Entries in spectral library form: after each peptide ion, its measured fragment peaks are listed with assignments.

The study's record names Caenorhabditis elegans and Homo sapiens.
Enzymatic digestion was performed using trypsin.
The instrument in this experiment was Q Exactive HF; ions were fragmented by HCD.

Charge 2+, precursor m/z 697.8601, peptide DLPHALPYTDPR
101.072	1	?
102.056	1	?
110.072	5	H immonium
115.087	1	?
120.081	3	?
129.102	5	?
130.087	3	?
136.076	3	Y immonium
147.113	5	?
157.133	1	AL-CO internal
158.093	1	y1-NH3
166.062	3	?
173.129	1	?
175.119	10	y1
183.149	1	LP-CO internal
185.129	1	AL internal
199.181	1	?
200.139	1	?
201.123	7	a2
207.125	5	PH-CO internal
209.105	2	HA internal
211.144	3	LP internal
228.135	1	?
229.118	2	b2
235.119	17	PH internal
244.165	2	?
254.162	2	y2-H2O
255.145	4	y2-NH3
260.197	3	?
272.172	100	y2
304.177	1	?
306.156	8	PHA internal
321.156	1	?
322.189	1	HAL internal
325.187	14	?
326.169	1	b3
350.183	4	?
391.244	2	?
410.277	11	?
419.241	7	LPHA internal
428.269	2	?
435.238	2	a4
438.272	38	?
463.230	5	b4
477.200	2	PYTD internal
487.325	1	?
506.270	3	a5
523.361	2	?
534.267	13	b5
551.357	9	?
567.352	1	?
583.803	1	y10²⁺
584.390	1	?
590.282	1	?
619.363	2	?
647.352	7	b6
680.441	1	?
748.365	7	y6
798.381	2	?
861.451	4	y7
895.435	4	?
932.485	6	y8
1069.539	2	y9
1123.537	2	b10
Confidence: 0.99

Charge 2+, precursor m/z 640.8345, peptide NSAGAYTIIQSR
101.072	23	Q immonium
102.055	22	?
110.072	47	?
120.081	45	?
129.066	20	AG internal
129.102	55	?
130.065	11	?
130.087	35	?
136.039	28	?
136.076	83	Y immonium
143.082	19	?
147.113	60	?
154.050	100	?
157.061	26	?
158.092	10	y1-NH3
159.076	15	SA internal
159.091	29	?
171.076	21	?
173.129	29	?
174.088	35	a2
175.119	44	y1
184.072	15	b2-H2O
185.055	11	b2-NH3
197.128	12	TI-H2O internal
200.038	17	?
200.139	11	?
201.124	22	?
202.082	70	b2
207.112	12	AY-CO internal
215.139	14	TI internal
216.100	17	QS internal
218.048	18	?
218.150	19	?
226.118	10	?
234.146	17	?
235.074	34	?
235.106	10	AY internal
255.109	14	b3-H2O
256.091	17	b3-NH3
262.149	11	y2
273.119	25	b3
278.113	12	?
313.114	13	b4-NH3
330.136	14	?
336.134	13	?
356.154	12	?
373.179	10	y3-NH3
390.209	19	y3
414.234	10	?
468.244	24	?
503.294	31	y4
562.303	10	?
583.274	15	?
616.380	23	y5
622.335	14	?
717.426	51	y6
746.336	16	?
860.386	17	?
880.489	61	y7
951.528	17	y8
1008.549	77	y9
1009.540	13	?
1046.461	22	?
1079.584	32	y10
Confidence: 0.99